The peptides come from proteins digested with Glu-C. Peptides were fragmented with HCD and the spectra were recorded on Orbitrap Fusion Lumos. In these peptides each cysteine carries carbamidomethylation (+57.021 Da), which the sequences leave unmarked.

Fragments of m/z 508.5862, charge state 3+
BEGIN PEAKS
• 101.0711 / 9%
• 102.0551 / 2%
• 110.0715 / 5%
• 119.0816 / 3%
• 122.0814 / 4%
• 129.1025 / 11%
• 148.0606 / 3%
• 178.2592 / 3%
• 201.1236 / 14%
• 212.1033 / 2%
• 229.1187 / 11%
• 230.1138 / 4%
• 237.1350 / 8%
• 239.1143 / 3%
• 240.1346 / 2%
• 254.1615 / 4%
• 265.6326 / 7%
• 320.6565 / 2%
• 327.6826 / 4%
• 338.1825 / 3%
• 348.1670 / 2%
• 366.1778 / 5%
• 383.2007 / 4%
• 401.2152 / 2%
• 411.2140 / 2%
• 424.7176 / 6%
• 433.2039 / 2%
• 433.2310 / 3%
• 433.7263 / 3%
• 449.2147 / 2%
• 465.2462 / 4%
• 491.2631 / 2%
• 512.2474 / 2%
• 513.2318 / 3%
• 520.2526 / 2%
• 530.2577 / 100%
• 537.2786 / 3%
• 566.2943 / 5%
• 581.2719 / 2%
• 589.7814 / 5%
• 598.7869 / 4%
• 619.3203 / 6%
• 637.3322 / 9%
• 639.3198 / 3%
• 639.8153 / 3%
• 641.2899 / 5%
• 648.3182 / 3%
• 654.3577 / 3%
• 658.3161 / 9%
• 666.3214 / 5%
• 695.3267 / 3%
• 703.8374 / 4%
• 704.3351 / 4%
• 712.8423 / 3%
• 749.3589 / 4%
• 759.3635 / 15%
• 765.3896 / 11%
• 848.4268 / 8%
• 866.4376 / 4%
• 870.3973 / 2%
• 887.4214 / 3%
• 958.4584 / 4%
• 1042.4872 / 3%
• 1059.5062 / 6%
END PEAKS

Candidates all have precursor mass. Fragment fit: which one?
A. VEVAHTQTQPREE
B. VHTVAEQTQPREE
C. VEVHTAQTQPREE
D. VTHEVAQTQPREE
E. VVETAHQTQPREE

C, which is VEVHTAQTQPREE.

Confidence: firm
Labelled peaks: 101.0711 Imm-Q, 102.0551 Imm-E, 110.0715 Imm-H, 148.0606 y1+, 201.1236 a2+, 212.1033 int QT-H2O, 229.1187 b2+, 230.1138 int QT, 237.1350 int VH, 239.1143 int HT, 254.1615 int PR, 265.6326 y4++, 320.6565 y5-H2O++, 338.1825 int VHT, 348.1670 int EVH-H2O, 366.1778 int EVH, 383.2007 b7++, 424.7176 b8-H2O++, 433.2039 y3+, 433.7263 b8++, 465.2462 b4+, 512.2474 y4-H2O+, 513.2318 y4-NH3+, 530.2577 y4+, 537.2786 b10-H2O++, 566.2943 b5+, 589.7814 y10-H2O++, 598.7869 y10++, 619.3203 b6-H2O+, 637.3322 b6+, 639.3198 y11-H2O++, 641.2899 y5-NH3+, 648.3182 y11++, 658.3161 y5+, 703.8374 y12-H2O++, 704.3351 y12-NH3++, 712.8423 y12++, 759.3635 y6+, 765.3896 b7+, 848.4268 b8-H2O+, 866.4376 b8+, 870.3973 y7-NH3+, 887.4214 y7+, 958.4584 y8+, 1042.4872 y9-NH3+, 1059.5062 y9+